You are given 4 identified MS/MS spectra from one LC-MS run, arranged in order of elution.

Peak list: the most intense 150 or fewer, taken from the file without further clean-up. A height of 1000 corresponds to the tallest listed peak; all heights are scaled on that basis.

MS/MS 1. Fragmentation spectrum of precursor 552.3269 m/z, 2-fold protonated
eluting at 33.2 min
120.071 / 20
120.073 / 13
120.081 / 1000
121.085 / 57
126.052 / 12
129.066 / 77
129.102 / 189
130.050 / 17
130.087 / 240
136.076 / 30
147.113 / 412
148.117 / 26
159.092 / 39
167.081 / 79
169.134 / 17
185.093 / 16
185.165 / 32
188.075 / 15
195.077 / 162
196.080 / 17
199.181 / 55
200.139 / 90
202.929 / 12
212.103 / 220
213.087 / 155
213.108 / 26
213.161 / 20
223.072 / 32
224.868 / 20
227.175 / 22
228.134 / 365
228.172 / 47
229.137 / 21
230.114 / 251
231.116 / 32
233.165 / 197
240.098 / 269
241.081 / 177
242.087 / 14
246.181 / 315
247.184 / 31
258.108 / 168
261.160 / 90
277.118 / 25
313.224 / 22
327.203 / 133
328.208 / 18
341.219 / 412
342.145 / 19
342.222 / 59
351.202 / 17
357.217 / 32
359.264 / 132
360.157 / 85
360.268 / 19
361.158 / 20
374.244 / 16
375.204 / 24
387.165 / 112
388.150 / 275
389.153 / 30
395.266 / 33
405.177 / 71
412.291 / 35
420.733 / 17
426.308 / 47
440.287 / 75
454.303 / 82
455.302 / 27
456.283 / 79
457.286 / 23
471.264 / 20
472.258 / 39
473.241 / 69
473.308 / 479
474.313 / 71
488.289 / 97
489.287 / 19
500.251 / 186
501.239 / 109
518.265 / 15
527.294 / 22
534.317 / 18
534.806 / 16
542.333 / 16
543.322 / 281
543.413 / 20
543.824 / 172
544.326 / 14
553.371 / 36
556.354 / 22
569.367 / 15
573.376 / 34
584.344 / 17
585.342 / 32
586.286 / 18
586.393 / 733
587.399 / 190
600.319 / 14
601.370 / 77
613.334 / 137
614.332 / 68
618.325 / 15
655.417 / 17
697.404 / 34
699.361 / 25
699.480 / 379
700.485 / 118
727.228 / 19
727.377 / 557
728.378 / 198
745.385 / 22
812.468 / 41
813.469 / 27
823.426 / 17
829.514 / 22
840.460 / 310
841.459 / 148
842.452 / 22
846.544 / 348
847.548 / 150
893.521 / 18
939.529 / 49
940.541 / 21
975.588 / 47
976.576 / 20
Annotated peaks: 147.113 (y1 +K), 246.181 (y2 +V), 359.264 (y3 +L), 473.308 (y4 +N), 586.393 (y5 +I), 699.480 (y6 +L), 846.544 (y7 +F), 975.588 (y8 +E), 258.108 (b2 +QE), 405.177 (b3 +F), 518.265 (b4 +L), 745.385 (b6 +IN), 129.102 (y1-18), 130.087 (y1-17), 228.172 (y2-18), 456.283 (y4-17), 569.367 (y5-17), 829.514 (y7-17), 240.098 (b2-18), 241.081 (b2-17), 387.165 (b3-18), 388.150 (b3-17), 500.251 (b4-18), 501.239 (b4-17), 613.334 (b5-18), 727.377 (b6-18), 840.460 (b7-18), 939.529 (b8-18), 230.114 (a2), 543.322 (p-18^2), 185.165 (internal LV-28), 199.181 (internal LI-28), 200.139 (internal IN-28), 213.161 (internal LV), 227.175 (internal LI), 228.134 (internal IN), 233.165 (internal FL-28), 261.160 (internal FL), 277.118 (internal EF), 327.203 (internal NLV), 341.219 (internal LIN), 374.244 (internal FLI), 440.287 (internal INLV), 454.303 (internal LINL), 488.289 (internal FLIN), 120.081 (immonium F), 121.085 (immonium F M+1), 148.117 (y1 M+1), 229.137 (internal IN M+1), 231.116 (a2 M+1), 242.087 (b2-17 M+1), 247.184 (y2 M+1), 328.208 (internal NLV M+1), 342.222 (internal LIN M+1), 360.268 (y3 M+1), 389.153 (b3-17 M+1), 455.302 (internal LINL M+1), 457.286 (y4-17 M+1), 474.313 (y4 M+1), 543.824 (p-18^2 M+1), 544.326 (p-18^2 M+2), 587.399 (y5 M+1), 614.332 (b5-18 M+1), 700.485 (y6 M+1), 728.378 (b6-18 M+1), 841.459 (b7-18 M+1), 847.548 (y7 M+1), 940.541 (b8-18 M+1)
Ranked matches:
- QEFLINLVK, confident, 99%
Mods: none

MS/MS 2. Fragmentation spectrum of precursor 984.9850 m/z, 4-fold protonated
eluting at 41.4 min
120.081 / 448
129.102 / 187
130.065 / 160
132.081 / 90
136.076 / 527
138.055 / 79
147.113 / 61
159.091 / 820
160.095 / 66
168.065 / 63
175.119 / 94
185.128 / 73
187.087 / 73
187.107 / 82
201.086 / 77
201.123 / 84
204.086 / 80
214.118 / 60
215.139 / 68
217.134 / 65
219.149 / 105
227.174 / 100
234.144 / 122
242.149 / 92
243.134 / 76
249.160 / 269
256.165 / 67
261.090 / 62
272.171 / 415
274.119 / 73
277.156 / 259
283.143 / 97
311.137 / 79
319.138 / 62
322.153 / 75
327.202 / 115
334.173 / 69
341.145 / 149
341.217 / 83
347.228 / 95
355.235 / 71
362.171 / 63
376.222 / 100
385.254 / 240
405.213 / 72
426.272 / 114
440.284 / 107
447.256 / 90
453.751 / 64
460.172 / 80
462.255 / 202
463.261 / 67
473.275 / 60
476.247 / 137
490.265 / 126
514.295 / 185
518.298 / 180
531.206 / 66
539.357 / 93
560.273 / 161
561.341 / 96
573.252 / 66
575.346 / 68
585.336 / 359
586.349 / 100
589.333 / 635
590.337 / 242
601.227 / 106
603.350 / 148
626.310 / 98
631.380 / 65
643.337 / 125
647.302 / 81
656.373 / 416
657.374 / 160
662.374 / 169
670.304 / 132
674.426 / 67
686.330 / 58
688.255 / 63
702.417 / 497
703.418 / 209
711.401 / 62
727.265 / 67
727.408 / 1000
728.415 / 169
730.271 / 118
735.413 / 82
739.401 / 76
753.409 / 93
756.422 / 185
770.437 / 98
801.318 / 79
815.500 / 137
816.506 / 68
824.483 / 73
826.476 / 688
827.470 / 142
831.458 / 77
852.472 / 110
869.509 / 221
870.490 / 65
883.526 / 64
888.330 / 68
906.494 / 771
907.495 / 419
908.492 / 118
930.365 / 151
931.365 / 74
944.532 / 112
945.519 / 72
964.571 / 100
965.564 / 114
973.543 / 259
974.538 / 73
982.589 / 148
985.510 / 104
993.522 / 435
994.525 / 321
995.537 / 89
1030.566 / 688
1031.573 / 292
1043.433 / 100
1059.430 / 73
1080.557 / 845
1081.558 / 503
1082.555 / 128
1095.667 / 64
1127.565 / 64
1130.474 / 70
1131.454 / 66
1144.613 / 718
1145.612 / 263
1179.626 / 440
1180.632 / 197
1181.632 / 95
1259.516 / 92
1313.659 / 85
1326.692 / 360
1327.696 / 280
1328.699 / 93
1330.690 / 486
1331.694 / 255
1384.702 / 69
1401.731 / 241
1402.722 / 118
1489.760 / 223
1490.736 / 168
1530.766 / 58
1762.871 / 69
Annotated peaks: 147.113 (y1 +K), 234.144 (y2 +S), 347.228 (y3 +L), 462.255 (y4 +D), 575.346 (y5 +L), 662.374 (y6 +S), 906.494 (y8 +PF), 453.751 (y8^2), 993.522 (y9 +S), 1080.557 (y10 +S), 1179.626 (y11 +V), 1326.692 (y12 +F), 1489.760 (y13 +Y), 1762.871 (y15 +SW), 277.156 (b2 +LY), 376.222 (b3 +V), 447.256 (b4 +A), 518.298 (b5 +A), 589.333 (b6 +A), 702.417 (b7 +I), 815.500 (b8 +I), 129.102 (y1-18), 249.160 (a2), 561.341 (a6), 674.426 (a7), 214.118 (internal AAA), 242.149 (internal VAA), 256.165 (internal AAI), 327.202 (internal AAAI), 334.173 (internal YVA), 341.145 (internal PGGE), 405.213 (internal YVAA), 560.273 (internal PFSLD), 601.227 (internal PGGEME), 120.081 (immonium F), 136.076 (immonium Y), 159.091 (immonium W), 160.095 (immonium W M+1), 463.261 (y4 M+1), 590.337 (b6 M+1), 703.418 (b7 M+1), 816.506 (b8 M+1), 907.495 (y8 M+1), 908.492 (y8 M+2), 994.525 (y9 M+1), 995.537 (y9 M+2), 1081.558 (y10 M+1), 1082.555 (y10 M+2), 1180.632 (y11 M+1), 1181.632 (y11 M+2), 1327.696 (y12 M+1), 1328.699 (y12 M+2)
Ranked matches:
- LYVAAAIIESPGGEMEEAELTSWYFVSSPFSLDLSK, confident, 99%
Mods: none

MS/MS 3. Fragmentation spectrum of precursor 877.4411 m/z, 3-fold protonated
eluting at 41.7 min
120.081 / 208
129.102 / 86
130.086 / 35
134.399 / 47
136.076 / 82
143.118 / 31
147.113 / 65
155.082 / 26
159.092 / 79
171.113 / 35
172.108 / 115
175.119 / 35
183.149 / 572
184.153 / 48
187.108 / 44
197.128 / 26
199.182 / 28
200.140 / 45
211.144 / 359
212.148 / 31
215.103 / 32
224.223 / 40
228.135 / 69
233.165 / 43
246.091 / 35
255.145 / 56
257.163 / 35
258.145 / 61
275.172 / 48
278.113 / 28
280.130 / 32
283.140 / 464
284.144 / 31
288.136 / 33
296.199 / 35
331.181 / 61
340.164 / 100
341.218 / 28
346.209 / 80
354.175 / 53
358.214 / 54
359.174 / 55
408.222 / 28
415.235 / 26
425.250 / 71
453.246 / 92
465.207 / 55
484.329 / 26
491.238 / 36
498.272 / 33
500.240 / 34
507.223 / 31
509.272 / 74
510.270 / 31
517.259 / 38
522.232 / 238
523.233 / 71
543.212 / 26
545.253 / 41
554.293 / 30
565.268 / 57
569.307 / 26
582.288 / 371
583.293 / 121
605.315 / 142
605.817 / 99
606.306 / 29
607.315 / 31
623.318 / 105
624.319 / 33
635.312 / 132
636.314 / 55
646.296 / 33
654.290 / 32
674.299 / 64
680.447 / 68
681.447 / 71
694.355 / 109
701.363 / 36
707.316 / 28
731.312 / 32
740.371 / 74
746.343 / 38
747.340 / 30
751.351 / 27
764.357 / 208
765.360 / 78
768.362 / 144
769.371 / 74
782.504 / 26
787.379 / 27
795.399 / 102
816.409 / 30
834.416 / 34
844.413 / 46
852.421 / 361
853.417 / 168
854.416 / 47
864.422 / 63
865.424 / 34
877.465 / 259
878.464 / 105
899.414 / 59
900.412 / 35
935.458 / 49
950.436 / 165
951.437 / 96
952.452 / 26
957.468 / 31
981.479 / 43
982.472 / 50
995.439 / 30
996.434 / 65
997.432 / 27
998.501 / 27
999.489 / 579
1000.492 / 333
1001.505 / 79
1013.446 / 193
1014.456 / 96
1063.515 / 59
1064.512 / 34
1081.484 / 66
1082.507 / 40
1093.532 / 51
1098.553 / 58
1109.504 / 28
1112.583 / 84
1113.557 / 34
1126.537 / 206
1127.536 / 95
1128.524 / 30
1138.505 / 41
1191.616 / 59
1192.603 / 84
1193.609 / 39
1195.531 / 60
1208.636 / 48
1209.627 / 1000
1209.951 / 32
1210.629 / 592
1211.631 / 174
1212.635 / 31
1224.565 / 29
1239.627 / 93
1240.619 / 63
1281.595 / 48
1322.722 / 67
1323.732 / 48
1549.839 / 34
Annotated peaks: 147.113 (y1 +K), 275.172 (y2 +Q), 346.209 (y3 +A), 509.272 (y4 +Y), 255.145 (y4^2), 623.318 (y5 +N), 694.355 (y6 +A), 795.399 (y7 +T), 852.421 (y8 +G), 999.489 (y9 +F), 1112.583 (y10 +I), 1209.627 (y11 +P), 605.315 (y11^2), 1322.722 (y12 +I), 1549.839 (y15 +GGI), 998.501 (y18^2 +EWM), 280.130 (b3 +(-17.03)-QAP), 465.207 (b5 +GQ), 522.232 (b6 +G), 635.312 (b7 +L), 764.357 (b8 +E), 950.436 (b9 +W), 1081.484 (b10 +M), 1138.505 (b11 +G), 1195.531 (b12 +G), 129.102 (y1-18), 130.086 (y1-17), 257.163 (y2-18), 258.145 (y2-17), 834.416 (y8-18), 981.479 (y9-18), 982.472 (y9-17), 491.238 (y9-18^2), 1191.616 (y11-18), 1192.603 (y11-17), 746.343 (b8-18), 155.082 (a2), 143.118 (internal GL-28), 171.113 (internal GL), 183.149 (internal IP-28), 211.144 (internal IP), 228.135 (internal GGI), 246.091 (internal MGG), 278.113 (internal NY), 283.140 (internal PGQ), 340.164 (internal PGQG), 341.218 (internal GGII), 354.175 (internal APGQ), 358.214 (internal PIF), 359.174 (internal MGGI), 415.235 (internal PIFG), 453.246 (internal PGQGL), 582.288 (internal PGQGLE), 120.081 (immonium F), 136.076 (immonium Y), 159.092 (immonium W), 184.153 (internal IP-28 M+1), 212.148 (internal IP M+1), 284.144 (internal PGQ M+1), 510.270 (y4 M+1), 523.233 (b6 M+1), 583.293 (internal PGQGLE M+1), 605.817 (y11^2 M+1), 624.319 (y5 M+1), 636.314 (b7 M+1), 747.340 (b8-18 M+1), 765.360 (b8 M+1), 853.417 (y8 M+1), 854.416 (y8 M+2), 951.437 (b9 M+1), 1000.492 (y9 M+1), 1193.609 (y11-17 M+1), 1210.629 (y11 M+1), 1211.631 (y11 M+2), 1212.635 (y11 M+3), 1323.732 (y12 M+1)
Ranked matches:
- (-17.03)-QAPGQGLEWMGGIIPIFGTANYAQK, confident, 99%
Mods: cyclisation to pyroglutamate on the N-terminus

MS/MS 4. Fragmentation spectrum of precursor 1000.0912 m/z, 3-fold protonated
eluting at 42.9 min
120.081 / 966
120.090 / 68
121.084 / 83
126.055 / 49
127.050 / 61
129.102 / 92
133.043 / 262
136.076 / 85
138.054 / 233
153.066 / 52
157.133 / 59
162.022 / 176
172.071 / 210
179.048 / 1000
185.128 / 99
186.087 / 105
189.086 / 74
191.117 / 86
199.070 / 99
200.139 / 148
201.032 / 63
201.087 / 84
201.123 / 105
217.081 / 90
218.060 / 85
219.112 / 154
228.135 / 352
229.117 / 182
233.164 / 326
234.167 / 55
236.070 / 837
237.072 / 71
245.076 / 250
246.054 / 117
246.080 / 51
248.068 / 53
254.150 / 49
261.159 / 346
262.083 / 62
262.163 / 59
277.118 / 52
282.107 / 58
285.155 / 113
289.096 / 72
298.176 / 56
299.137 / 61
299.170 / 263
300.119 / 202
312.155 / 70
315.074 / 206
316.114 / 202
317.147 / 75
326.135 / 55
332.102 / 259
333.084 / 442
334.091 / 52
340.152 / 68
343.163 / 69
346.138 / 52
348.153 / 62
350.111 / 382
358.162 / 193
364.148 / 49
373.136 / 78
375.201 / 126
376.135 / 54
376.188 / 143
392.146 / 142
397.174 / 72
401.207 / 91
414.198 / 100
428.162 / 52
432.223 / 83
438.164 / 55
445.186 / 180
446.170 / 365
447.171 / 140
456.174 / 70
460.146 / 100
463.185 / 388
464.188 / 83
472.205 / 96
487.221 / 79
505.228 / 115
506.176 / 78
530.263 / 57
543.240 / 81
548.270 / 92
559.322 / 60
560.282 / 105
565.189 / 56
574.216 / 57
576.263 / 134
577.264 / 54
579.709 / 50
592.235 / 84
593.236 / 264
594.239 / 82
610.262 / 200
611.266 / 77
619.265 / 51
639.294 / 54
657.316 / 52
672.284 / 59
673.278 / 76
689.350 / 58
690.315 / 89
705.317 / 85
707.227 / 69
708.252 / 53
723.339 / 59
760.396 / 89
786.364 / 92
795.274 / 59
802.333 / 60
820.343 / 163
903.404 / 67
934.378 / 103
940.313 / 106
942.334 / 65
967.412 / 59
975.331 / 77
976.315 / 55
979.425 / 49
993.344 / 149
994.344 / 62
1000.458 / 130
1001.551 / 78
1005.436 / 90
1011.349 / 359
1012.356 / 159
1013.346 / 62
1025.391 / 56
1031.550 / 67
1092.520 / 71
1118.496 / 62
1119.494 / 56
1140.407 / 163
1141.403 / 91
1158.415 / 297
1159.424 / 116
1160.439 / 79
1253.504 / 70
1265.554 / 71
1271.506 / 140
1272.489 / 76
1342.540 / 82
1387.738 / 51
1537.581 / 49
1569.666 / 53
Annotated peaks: 179.048 (y1 +C(+57.02)), 236.070 (y2 +G), 350.111 (y3 +N), 610.262 (y5 +FL), 967.412 (y8 +EDI), 217.081 (b2 +DT), 565.189 (b5 +TC(+57.02)S), 940.313 (b8 +SC(+57.02)Q), 1011.349 (b9 +A), 1158.415 (b10 +F), 1271.506 (b11 +L), 1342.540 (b12 +A), 1569.666 (b14 +NL), 218.060 (y2-18), 332.102 (y3-18), 333.084 (y3-17), 445.186 (y4-18), 446.170 (y4-17), 593.236 (y5-17), 199.070 (b2-18), 300.119 (b3-18), 460.146 (b4-18), 993.344 (b9-18), 1140.407 (b10-18), 189.086 (a2), 157.133 (internal LA-28), 172.071 (internal NG), 185.128 (internal LA), 186.087 (internal AN), 191.117 (internal AF-28), 200.139 (internal NL-28), 201.087 (internal AE), 201.123 (internal LD-28), 219.112 (internal AF), 228.135 (internal NL), 229.117 (internal LD), 233.164 (internal FL-28), 245.076 (internal DE), 248.068 (internal C(+57.02)S), 261.159 (internal FL), 262.083 (internal TC(+57.02)), 277.118 (internal EF), 285.155 (internal LNG), 289.096 (internal C(+57.02)Q), 299.170 (internal LAN), 316.114 (internal AED), 340.152 (internal LDE-18), 343.163 (internal NLD), 348.153 (internal EFA), 358.162 (internal LDE), 375.201 (internal FLN), 376.188 (internal DIF), 392.146 (internal DEF), 414.198 (internal ANLD), 432.223 (internal FLNG), 463.185 (internal DEFA), 472.205 (internal NLDE), 505.228 (internal LDEF), 120.081 (immonium F), 133.043 (immonium C(cam)), 121.084 (immonium F M+1), 234.167 (internal FL-28 M+1), 237.072 (y2 M+1), 246.080 (internal DE M+1), 262.163 (internal FL M+1), 334.091 (y3-17 M+1), 447.171 (y4-17 M+1), 464.188 (internal DEFA M+1), 594.239 (y5-17 M+1), 611.266 (y5 M+1), 994.344 (b9-18 M+1), 1012.356 (b9 M+1), 1141.403 (b10-18 M+1), 1159.424 (b10 M+1)
Ranked matches:
- DTTC(+57.02)SSC(+57.02)QAFLANLDEFAEDIFLNGC(+57.02), probable, 90%
Mods: carbamidomethylation on C4, carbamidomethylation on C7 and carbamidomethylation on C26

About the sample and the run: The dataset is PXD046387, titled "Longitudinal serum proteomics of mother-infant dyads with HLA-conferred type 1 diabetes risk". Source organism: Homo sapiens. Serum proteomes were profiled longitudinally in mother-infant dyads with HLA-conferred type 1 diabetes susceptibility, where infants were weaned to extensively hydrolyzed or regular infant formula. Maternal samples were taken in pregnancy, at delivery and postpartum, and infant samples from cord blood onward, to study feeding effects, dyad correlations and perinatal and age-related changes. Sample details: material: cord blood serum; clinical group: HLA-conferred type 1 diabetes risk; time: birth. The proteins were cleaved with trypsin. Spectra were acquired by HCD fragmentation; the instrument was Q Exactive HF.